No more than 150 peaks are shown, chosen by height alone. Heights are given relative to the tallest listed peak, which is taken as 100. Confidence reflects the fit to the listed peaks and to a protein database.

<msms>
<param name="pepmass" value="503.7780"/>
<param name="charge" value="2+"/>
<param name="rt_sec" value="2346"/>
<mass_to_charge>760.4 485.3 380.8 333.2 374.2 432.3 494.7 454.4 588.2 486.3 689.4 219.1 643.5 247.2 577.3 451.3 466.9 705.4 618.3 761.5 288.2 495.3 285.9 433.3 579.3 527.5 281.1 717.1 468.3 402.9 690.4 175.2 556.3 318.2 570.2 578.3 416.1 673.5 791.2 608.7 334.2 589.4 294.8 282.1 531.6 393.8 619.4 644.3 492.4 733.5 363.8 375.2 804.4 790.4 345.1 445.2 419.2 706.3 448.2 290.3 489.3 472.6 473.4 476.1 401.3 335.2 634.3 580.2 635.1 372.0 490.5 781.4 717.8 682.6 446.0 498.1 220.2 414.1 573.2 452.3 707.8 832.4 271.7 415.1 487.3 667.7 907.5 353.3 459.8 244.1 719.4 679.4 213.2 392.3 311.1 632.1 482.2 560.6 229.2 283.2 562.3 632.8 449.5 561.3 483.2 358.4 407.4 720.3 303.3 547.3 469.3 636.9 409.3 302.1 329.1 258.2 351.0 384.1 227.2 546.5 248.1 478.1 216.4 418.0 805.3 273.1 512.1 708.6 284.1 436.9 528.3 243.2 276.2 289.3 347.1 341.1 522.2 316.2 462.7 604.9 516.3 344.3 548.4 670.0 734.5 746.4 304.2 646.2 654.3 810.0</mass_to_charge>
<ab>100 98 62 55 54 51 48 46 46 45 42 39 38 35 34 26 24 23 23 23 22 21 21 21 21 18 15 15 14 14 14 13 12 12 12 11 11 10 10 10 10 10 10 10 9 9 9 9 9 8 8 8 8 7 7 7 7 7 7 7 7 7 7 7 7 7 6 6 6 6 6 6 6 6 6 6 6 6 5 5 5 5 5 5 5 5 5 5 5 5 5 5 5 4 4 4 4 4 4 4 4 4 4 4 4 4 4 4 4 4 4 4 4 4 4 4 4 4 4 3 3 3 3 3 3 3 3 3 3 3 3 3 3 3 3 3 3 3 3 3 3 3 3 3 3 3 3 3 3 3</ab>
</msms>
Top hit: VFATHYLR
Conf.: 0.99
Chemical formula: C48H71N13O11 | Bond coverage: 7 of 7 | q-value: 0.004 | Neutral mass: 1005.541 Da | Peptide ends: one end was not made by the enzyme | Stretches of unproven order: none
Peak assignments: 175.2 y1 +R, 288.2 y2 +L, 451.3 y3 +Y, 588.2 y4 +H, 294.8 y4++, 689.4 y5 +T, 760.4 y6 +A, 380.8 y6++, 907.5 y7 +F, 454.4 y7++, 247.2 b2 +VF, 318.2 b3 +A, 419.2 b4 +T, 556.3 b5 +H, 719.4 b6 +Y, 832.4 b7 +L, 229.2 b2-H2O, 401.3 b4-H2O, 219.1 a2, 804.4 a7, 494.7 parent-H2O++, 452.3 y3 isotope, 589.4 y4 isotope, 690.4 y5 isotope, 761.5 y6 isotope

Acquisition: The sample material stems from Cutibacterium granulosum DSM 20700. Cleavage enzyme: trypsin. Instrument: Orbitrap Fusion Lumos; fragmentation: CID. Fragments were measured at unit resolution, so match them within 0.5 m/z.